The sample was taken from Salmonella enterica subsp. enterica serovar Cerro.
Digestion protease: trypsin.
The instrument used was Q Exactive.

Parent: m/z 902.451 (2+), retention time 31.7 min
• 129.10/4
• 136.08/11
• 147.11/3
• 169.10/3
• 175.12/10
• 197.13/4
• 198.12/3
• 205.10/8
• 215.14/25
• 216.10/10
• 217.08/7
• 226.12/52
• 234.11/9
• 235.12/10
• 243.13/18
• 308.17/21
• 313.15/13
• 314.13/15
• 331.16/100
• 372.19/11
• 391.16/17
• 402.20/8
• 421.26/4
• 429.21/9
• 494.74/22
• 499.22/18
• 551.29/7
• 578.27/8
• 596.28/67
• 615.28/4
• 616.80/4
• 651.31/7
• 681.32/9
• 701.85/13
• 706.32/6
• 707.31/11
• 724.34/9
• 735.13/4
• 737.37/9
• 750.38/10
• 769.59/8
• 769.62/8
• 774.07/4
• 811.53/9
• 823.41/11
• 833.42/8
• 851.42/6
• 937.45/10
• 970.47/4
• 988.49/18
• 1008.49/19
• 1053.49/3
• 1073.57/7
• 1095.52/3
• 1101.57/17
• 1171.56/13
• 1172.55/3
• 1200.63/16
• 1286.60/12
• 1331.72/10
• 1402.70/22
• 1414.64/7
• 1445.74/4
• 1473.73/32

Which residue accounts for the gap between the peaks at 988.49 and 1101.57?
It works out to 113.08, which fits leucine or isoleucine (L/I) (residue mass 113.08).

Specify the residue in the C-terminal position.
S (serine).

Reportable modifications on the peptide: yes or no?
None to report.

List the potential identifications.
IGHLDDVTHIVSDAPQS
Match confidence: 99%

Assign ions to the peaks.
mz,ion
234.11,y2
331.16,y3
402.20,y4
308.17,b3
421.26,b4
651.31,b6
750.38,b7
851.42,b8
988.49,b9
494.74,b9 2+
1101.57,b10
551.29,b10 2+
1200.63,b11
1402.70,b13
701.85,b13 2+
1473.73,b14
737.37,b14 2+
216.10,y2-H2O
217.08,y2-NH3
313.15,y3-H2O
314.13,y3-NH3
833.42,b8-H2O
970.47,b9-H2O
1073.57,a10
1445.74,a14
169.10,internal-AP
198.12,internal-PQ-CO
226.12,internal-PQ

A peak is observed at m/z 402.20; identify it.
The signal at m/z 402.20 is annotated y4: the last 4 residues (APQS), charge 1+.

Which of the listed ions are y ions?
y2, y3 and y4.

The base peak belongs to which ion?
mz=331.16; ion=y3; description=the last 3 residues (PQS), charge 1+